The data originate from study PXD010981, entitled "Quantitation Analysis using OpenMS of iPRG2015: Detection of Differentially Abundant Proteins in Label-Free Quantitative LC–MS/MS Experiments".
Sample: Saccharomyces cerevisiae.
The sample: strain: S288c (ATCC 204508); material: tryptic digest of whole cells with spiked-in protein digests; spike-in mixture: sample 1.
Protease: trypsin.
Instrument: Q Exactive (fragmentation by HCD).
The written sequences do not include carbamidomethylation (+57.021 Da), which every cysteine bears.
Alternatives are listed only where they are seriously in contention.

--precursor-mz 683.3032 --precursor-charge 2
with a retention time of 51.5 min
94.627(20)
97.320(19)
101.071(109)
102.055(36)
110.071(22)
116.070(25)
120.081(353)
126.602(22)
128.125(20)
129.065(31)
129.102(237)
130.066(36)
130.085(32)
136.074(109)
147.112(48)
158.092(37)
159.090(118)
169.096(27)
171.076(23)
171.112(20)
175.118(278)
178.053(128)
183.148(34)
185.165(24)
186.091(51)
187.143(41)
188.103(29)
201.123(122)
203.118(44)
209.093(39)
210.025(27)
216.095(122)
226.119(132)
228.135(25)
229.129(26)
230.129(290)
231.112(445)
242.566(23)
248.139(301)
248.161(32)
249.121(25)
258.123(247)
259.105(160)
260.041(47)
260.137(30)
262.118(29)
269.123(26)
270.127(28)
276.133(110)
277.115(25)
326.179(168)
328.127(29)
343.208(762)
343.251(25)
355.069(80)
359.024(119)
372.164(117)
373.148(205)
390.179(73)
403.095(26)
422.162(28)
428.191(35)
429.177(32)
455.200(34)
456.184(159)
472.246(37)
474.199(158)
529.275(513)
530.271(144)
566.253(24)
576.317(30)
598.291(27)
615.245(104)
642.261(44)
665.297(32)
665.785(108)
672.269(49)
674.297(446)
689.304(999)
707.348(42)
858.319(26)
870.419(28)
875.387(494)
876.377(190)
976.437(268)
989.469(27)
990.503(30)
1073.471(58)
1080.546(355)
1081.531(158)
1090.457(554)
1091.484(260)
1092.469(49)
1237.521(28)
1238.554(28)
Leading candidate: QFNTWCGEPAR - very strong
Modified residues: only the fixed ones
Monoisotopic mass: 1364.5932 Da
Matched intensity: 60%
Bond coverage: 9 of 10
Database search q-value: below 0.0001
Species: Saccharomyces cerevisiae
Residues whose order the peaks leave open: P9-A10
Annotation: 175.118 y1; 343.208 y3; 472.246 y4; 529.275 y5; 689.304 y6; 875.387 y7; 976.437 y8; 1090.457 y9; 1237.521 y10; 276.133 b2; 390.179 b3; 158.092 y1-17; 229.129 y2-17; 326.179 y3-17; 672.269 y6-17; 258.123 b2-18; 259.105 b2-17; 372.164 b3-18; 373.148 b3-17; 474.199 b4-17; 101.071 a1; 248.139 a2; 674.297 p-18^2; 169.096 internal-PA; 188.103 internal-NT-28; 216.095 internal-NT; 262.118 internal-FN; 102.055 imm. E; 120.081 imm. F; 159.090 imm. W